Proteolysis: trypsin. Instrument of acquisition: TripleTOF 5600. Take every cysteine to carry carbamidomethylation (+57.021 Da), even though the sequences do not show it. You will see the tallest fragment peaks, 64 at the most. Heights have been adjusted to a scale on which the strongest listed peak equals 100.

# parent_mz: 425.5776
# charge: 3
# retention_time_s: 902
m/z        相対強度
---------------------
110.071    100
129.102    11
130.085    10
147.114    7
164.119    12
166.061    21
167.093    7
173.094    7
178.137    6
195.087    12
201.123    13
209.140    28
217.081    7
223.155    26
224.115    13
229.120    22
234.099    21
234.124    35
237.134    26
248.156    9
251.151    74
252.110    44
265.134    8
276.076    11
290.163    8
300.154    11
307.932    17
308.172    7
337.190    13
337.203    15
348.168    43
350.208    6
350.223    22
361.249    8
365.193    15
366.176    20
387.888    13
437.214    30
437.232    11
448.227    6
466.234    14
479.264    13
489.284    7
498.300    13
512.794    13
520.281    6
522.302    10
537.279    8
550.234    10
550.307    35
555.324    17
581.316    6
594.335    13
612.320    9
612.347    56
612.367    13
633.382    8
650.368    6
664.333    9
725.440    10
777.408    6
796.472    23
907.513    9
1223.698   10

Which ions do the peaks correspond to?
147.114 (y1+); 248.156 (y2+); 361.249 (y3+); 498.300 (y4+); 555.324 (y5+); 612.347 (y6+); 725.440 (y7+); 796.472 (y8+); 512.794 (y10++); 581.316 (y11++); 387.888 (y11+++); 251.151 (b2+); 350.223 (b3+); 479.264 (b4+); 550.307 (b5+); 129.102 (y1-H2O+); 130.085 (y1-NH3+); 594.335 (y6-H2O+); 907.513 (y9-H2O+); 223.155 (a2+); 167.093 (internal GH-CO); 195.087 (internal GH); 201.123 (internal VE-CO); 209.140 (internal HV-CO); 229.120 (internal VE); 237.134 (internal HV); 252.110 (internal GGH); 300.154 (internal VEA); 308.172 (internal GHL); 348.168 (internal HVE-H2O); 365.193 (internal LGGH); 366.176 (internal HVE); 437.214 (internal HVEA); 110.071 (immonium H)

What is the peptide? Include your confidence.
IHVEALGGHLTK
Confidence: high, 99%
Close rivals: nothing close